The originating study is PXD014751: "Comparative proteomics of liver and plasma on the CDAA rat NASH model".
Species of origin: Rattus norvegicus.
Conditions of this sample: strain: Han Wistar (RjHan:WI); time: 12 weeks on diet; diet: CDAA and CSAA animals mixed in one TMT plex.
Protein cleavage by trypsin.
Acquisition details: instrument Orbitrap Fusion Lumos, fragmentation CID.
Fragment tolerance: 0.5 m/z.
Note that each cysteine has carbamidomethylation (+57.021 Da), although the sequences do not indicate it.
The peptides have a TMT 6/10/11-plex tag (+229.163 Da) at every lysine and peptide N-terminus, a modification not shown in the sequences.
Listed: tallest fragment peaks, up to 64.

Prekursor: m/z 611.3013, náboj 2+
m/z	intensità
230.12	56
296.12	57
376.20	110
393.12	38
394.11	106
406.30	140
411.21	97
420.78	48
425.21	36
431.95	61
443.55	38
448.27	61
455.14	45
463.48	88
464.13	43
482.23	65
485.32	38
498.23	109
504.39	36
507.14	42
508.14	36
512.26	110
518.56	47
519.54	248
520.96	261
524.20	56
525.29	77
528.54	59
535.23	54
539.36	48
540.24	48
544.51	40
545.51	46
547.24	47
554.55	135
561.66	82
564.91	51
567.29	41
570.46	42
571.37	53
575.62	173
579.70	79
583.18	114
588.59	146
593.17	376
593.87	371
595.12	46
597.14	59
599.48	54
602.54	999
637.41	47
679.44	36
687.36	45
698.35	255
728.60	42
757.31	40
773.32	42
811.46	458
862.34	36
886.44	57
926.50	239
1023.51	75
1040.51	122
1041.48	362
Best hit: FASYIDNY
Certainty: very high, 99%
Other possibilities: none
PTMs: only the fixed ones
Theoretical neutral mass: 1220.5916 Da
Precursor mass error: -2.9 ppm
Explained intensity: 38%
Bond coverage: 6 of 7
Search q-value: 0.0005
Species: Rattus norvegicus
Precursor neutral mass: 1220.588 Da
Peptide ends: one end was not made by the enzyme
Order not shown by the fragments: F1-A2
Ion assignments:
296.12	y2
411.21	y3
524.20	y4
687.36	y5
448.27	b2
535.23	b3
698.35	b4
811.46	b5
926.50	b6
1040.51	b7
393.12	y3-H2O
394.11	y3-NH3
757.31	y6-NH3
1023.51	b7-NH3
602.54	parent-H2O²⁺